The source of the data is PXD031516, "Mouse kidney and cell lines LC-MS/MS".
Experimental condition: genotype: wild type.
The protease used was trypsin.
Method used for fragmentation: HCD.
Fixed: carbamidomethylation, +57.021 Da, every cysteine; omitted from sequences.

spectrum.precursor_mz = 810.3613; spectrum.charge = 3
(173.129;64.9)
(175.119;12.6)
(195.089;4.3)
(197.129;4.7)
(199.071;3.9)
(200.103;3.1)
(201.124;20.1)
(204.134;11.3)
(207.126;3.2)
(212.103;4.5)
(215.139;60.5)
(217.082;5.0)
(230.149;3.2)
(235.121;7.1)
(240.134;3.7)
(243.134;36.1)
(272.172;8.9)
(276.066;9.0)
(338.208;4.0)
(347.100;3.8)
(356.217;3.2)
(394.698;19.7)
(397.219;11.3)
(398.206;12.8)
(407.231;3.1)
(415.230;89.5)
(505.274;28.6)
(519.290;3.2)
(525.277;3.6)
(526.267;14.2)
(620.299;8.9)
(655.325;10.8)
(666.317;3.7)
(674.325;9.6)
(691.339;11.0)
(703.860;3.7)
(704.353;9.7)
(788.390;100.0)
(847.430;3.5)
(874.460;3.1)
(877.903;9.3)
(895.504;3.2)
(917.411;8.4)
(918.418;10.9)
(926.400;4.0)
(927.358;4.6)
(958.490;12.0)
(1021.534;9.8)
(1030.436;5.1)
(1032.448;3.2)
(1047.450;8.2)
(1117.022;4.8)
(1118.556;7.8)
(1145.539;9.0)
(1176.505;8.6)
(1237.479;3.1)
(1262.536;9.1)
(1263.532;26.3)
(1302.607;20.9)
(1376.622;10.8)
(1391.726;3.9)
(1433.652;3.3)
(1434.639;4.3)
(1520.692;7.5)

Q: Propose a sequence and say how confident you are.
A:
1. TVCDAQPHSMPSCGLPADTQTR (prob. 0.99)

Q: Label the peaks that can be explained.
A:
mz,ion
175.119,y1
505.274,y4
620.299,y5
691.339,y6
788.390,y7
394.698,y7^2
958.490,y9
1302.607,y12
1433.652,y13
1520.692,y14
877.903,y16^2
201.124,b2
173.129,a2
347.100,int. CDA

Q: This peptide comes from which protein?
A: Small kinetochore-associated protein (Knstrn, Q9D9Z1), residues 84 to 105.

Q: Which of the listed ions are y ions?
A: y1, y4, y5, y6, y7, y9, y12, y13, y14 and y16.

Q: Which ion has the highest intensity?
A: m/z 788.390 is due to y7, that is, the last 7 residues (PADTQTR), charge 1+.